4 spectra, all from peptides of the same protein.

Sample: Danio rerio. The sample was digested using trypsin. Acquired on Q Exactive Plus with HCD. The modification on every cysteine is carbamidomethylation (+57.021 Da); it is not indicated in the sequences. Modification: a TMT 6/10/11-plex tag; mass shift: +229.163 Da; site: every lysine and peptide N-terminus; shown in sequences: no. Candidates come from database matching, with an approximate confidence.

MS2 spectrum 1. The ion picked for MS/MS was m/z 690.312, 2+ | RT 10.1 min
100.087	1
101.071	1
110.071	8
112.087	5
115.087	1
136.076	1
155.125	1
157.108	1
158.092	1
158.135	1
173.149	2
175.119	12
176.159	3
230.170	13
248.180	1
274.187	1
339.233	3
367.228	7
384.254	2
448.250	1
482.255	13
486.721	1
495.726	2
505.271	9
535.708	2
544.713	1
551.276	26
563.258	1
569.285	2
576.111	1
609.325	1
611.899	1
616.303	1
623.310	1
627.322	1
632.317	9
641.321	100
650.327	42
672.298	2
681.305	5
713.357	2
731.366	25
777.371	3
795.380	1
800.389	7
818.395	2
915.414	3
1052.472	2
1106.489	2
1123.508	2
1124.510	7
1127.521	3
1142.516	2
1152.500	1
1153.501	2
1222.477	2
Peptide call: HDS(ph)PEGSSVR
Assignment confidence: 0.99
Peak assignments: 110.071 (Imm-H); 112.087 (Imm-R-NH3); 157.108 (y1-H2O+); 158.092 (y1-NH3+); 175.119 (y1+); 230.170 (whole tag); 274.187 (y2+); 339.233 (a1+); 367.228 (b1+); 448.250 (y4+); 482.255 (b2+); 505.271 (y5+); 544.713 (b8-H2O++); 551.276 (b3-H3PO4+); 616.303 (y6-H2O+); 641.321 (precursor-H3PO4++); 681.305 (precursor-H2O++); 713.357 (y7-H2O+); 731.366 (y7+); 777.371 (b5-H3PO4+); 800.389 (y8-H3PO4+); 915.414 (y9-H3PO4+)

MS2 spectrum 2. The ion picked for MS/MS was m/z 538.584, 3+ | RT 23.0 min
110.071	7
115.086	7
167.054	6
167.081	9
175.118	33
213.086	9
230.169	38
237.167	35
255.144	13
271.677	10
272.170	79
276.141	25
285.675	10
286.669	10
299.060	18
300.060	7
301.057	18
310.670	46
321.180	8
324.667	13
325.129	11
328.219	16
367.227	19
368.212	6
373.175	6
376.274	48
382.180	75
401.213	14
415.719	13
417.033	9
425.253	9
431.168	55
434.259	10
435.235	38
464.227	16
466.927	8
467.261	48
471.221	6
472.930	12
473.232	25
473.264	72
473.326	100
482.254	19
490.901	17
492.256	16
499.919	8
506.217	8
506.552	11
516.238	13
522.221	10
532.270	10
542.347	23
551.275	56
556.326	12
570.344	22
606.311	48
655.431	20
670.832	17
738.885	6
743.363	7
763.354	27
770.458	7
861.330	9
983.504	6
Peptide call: HDS(ph)PDLS(ph)PK
Assignment confidence: 0.99
Peak assignments: 110.071 (Imm-H); 213.086 (int(PD)); 230.169 (whole tag); 237.167 (y2++); 271.677 (y3-H3PO4++); 276.141 (b3-H3PO4++); 324.667 (b4-H3PO4++); 325.129 (b3++); 328.219 (y4-H3PO4++); 367.227 (b1+); 376.274 (y1+); 382.180 (b5-H3PO4++); 431.168 (b5++); 434.259 (y6-H3PO4++); 473.326 (y2+); 482.254 (b2+); 522.221 (b7-H3PO4++); 542.347 (y3-H3PO4+); 551.275 (b3-H3PO4+); 655.431 (y4-H3PO4+); 763.354 (b5-H3PO4+); 770.458 (y5-H3PO4+); 861.330 (b5+)

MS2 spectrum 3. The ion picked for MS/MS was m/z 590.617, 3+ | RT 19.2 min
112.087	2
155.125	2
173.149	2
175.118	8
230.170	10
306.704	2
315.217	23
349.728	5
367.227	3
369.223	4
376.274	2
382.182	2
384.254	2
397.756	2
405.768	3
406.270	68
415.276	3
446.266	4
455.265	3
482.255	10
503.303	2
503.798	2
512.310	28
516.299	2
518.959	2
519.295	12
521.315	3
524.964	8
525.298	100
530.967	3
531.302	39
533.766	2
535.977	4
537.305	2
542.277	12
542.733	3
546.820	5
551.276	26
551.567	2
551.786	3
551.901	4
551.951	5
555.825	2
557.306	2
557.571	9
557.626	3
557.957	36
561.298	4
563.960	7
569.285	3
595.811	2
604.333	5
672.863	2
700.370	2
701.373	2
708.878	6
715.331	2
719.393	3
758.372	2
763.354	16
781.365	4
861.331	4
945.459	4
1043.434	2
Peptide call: HDS(ph)PDLS(ph)PKR
Assignment confidence: 0.99
Peak assignments: 112.087 (Imm-R-NH3); 175.118 (y1+); 230.170 (whole tag); 306.704 (y3-NH3++); 315.217 (y3++); 349.728 (y4-H3PO4++); 367.227 (b1+); 382.182 (b5-H3PO4++); 406.270 (y5-H3PO4++); 482.255 (b2+); 512.310 (y7-H3PO4++); 551.276 (b3-H3PO4+); 557.957 (precursor-H3PO4+++); 561.298 (y7++); 595.811 (y8-H3PO4++); 763.354 (b5-H3PO4+); 861.331 (b5+); 1043.434 (b7-H3PO4+)

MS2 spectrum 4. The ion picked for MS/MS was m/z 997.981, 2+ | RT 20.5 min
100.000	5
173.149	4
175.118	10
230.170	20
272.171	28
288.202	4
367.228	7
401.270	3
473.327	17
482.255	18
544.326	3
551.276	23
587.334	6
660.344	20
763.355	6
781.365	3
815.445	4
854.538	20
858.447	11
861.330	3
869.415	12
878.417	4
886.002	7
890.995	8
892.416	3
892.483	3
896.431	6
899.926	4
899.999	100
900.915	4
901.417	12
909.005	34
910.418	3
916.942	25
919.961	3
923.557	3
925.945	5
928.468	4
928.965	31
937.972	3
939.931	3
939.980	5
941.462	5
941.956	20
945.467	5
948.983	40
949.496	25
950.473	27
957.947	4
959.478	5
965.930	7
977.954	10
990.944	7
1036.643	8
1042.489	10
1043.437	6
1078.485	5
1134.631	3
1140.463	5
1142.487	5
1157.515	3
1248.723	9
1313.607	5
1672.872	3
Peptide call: HDS(ph)PDLS(ph)PQRPK
Assignment confidence: 0.99
Peak assignments: 230.170 (whole tag); 367.228 (b1+); 473.327 (y2+); 482.255 (b2+); 551.276 (b3-H3PO4+); 763.355 (b5-H3PO4+); 854.538 (y5+); 861.330 (b5+); 923.557 (y6-H3PO4+); 948.983 (precursor-H3PO4++); 1036.643 (y7-H3PO4+); 1043.437 (b7-H3PO4+); 1248.723 (y9-H3PO4+)

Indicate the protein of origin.
BUD13 homolog (bud13, F1QH05).

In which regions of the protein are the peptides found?
HDSPEGSSVR (135-144), HDSPDLSPK (148-156), HDSPDLSPKR (148-157), HDSPDLSPQRPK (173-184).

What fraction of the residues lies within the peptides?
32 out of 518 residues (6%).